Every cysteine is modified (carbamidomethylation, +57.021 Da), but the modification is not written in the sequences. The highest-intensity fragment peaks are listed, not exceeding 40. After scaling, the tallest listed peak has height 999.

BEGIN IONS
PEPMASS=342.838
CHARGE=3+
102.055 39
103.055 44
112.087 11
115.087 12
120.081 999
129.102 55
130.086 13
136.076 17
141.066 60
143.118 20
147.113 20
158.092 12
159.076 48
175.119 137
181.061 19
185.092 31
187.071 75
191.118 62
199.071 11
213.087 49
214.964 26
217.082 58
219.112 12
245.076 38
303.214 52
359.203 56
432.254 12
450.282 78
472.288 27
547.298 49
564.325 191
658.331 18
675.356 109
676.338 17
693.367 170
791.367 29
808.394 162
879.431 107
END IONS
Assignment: FADENFKR (near certain, 99%)
Monoisotopic mass: 1025.4930 Da; Cleavages seen: 7 of 7
Marked peaks: 102.055 imm E; 112.087 imm R-NH3; 120.081 imm F; 158.092 y1-NH3; 159.076 internal AD-CO; 175.119 y1; 187.071 internal AD; 191.118 a2; 217.082 internal DE-CO; 219.112 b2; 245.076 internal DE; 303.214 y2; 450.282 y3; 547.298 y4-NH3; 564.325 y4; 675.356 y5-H2O; 676.338 y5-NH3; 693.367 y5; 791.367 y6-NH3; 808.394 y6; 879.431 y7

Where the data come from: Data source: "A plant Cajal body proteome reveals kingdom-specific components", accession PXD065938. In terms of species, the sample is from Nicotiana benthamiana. Experimental condition: material: leaf; extract: streptavidin-enriched biotinylated proteins; treatment: biotin labelling; method: Q Exactive HF, top7; pooled peak list. Digestion: trypsin. Fragments with a clear isotope pattern were recalculated as singly charged ions.